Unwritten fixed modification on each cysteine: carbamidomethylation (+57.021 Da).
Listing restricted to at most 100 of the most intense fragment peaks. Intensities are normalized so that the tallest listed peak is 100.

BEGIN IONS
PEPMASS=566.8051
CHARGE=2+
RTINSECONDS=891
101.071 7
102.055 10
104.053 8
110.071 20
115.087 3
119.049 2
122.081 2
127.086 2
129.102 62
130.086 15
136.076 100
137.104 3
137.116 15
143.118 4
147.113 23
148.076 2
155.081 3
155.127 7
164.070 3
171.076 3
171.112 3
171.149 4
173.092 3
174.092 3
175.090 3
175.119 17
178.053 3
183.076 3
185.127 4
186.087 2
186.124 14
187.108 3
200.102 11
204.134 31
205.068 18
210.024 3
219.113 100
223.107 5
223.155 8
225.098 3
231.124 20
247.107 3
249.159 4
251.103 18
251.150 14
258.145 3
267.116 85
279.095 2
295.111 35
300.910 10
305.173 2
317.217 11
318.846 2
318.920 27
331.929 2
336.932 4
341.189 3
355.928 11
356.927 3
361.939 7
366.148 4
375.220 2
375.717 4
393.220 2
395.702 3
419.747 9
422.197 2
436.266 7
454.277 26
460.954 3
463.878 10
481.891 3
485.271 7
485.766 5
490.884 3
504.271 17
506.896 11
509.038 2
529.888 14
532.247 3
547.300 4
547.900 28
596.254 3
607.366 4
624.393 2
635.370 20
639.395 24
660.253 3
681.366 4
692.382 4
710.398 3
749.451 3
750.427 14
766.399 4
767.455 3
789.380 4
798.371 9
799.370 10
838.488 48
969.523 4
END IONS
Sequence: YMAQGKHIGK
Est. probability: 99%
Modifications: none
Error: +8.6 ppm
Cleavages seen: 8 of 9
Protein: Fatty acid synthase (FASN, P49327)
Protein positions: 1842-1851
Neutral mass: 1131.596 Da
Residues the ladder does not order: G5-K6
Peak identities: 101.071 [imm(Q)] | 104.053 [imm(M)] | 110.071 [imm(H)] | 129.102 [y1-H2O] | 130.086 [y1-NH3] | 136.076 [imm(Y)] | 143.118 [int(IG-CO)] | 147.113 [y1] | 171.112 [int(IG)] | 186.087 [int(QG)] | 186.124 [y2-H2O] | 187.108 [y2-NH3] | 200.102 [int(AQ)] | 204.134 [y2] | 223.155 [int(HI-CO)] | 251.150 [int(HI)] | 267.116 [a2] | 295.111 [b2] | 317.217 [y3] | 366.148 [b3] | 375.717 [y7-NH3++] | 419.747 [y8++] | 436.266 [y4-H2O] | 454.277 [y4] | 485.271 [y9++] | 639.395 [y6] | 750.427 [y7-NH3] | 767.455 [y7] | 798.371 [b7-H2O] | 838.488 [y8] | 969.523 [y9]

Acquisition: Organism of origin: Homo sapiens. Experimental condition: material: breast tumour tissue (FFPE) spiked with super-SILAC mix. Peptides were generated by digestion with trypsin. These are HCD spectra.